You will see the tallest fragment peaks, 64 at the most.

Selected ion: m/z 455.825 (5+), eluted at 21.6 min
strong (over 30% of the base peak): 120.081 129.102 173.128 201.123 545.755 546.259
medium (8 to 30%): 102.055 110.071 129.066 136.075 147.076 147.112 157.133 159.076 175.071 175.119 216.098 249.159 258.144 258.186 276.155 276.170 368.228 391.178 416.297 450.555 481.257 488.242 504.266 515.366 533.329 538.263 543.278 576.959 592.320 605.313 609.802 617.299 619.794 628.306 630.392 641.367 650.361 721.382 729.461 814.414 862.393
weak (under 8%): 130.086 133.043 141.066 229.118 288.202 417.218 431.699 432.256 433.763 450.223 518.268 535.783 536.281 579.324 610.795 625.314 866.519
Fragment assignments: 175.119 -> y1 +R | 288.202 -> y2 +L | 416.297 -> y3 +K | 515.366 -> y4 +V | 258.186 -> y4++ | 630.392 -> y5 +D | 729.461 -> y6 +V | 866.519 -> y7 +H | 433.763 -> y7++ | 533.329 -> y9++ +KA | 641.367 -> y11++ +TD | 721.382 -> y12++ +C(+57.02) | 481.257 -> y12+++ | 814.414 -> y14++ +GE | 543.278 -> y14+++ | 576.959 -> y15+++ +T | 201.123 -> b2 +SL | 173.128 -> a2 | 102.055 -> immonium E | 110.071 -> immonium H | 133.043 -> immonium C(cam)
First choice: SLSSGDTGEC(+57.02)TDKAHVDVKLR 99%
Modifications: carbamidomethylation on C10
Elemental formula: C92H155N29O36S
Neutral mass: 2274.089 Da
Stretches of unproven order: S1-L2, S3-D6, G8-E9, T11-D12, K13-A14

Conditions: Proteins were digested with trypsin. MS/MS acquired on Q Exactive HF-X.